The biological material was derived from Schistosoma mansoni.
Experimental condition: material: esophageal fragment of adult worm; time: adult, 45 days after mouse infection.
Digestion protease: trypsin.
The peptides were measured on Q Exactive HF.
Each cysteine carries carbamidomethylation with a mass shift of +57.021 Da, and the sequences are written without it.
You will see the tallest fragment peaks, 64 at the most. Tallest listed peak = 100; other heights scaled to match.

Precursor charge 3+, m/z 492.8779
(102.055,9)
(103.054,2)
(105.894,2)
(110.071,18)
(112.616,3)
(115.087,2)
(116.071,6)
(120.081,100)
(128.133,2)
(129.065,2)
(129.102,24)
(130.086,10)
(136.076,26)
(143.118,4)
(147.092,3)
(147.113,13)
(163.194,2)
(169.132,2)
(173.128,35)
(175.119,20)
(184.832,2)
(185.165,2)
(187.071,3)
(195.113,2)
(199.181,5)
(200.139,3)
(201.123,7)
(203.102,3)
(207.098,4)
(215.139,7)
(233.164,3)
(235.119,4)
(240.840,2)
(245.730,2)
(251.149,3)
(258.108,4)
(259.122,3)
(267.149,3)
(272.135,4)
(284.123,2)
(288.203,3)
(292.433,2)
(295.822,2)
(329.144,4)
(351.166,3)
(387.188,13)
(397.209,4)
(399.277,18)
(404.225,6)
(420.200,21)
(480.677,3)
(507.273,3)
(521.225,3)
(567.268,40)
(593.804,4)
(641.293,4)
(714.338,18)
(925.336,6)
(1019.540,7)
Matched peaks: 175.119 -> y1 +R; 420.200 -> y3 +MN; 567.268 -> y4 +F; 714.338 -> y5 +F; 272.135 -> y2-NH3; 258.108 -> internal EAG; 329.144 -> internal QEA; 102.055 -> immonium E; 120.081 -> immonium F
Hits:
#1 TM[+15.9949]QEAGEFFMNR 0.90
Formula: C62H93N17O21S2
Calculated mass: 1475.6173 Da
Precursor mass error: -3.7 ppm
Intensity explained: 43%
Protein: Adenylyl cyclase-associated protein (G4LVI8)
Protein positions: 156-167
Organism: Schistosoma mansoni
Order not fixed by the main ion series: T1-E7, M10-N11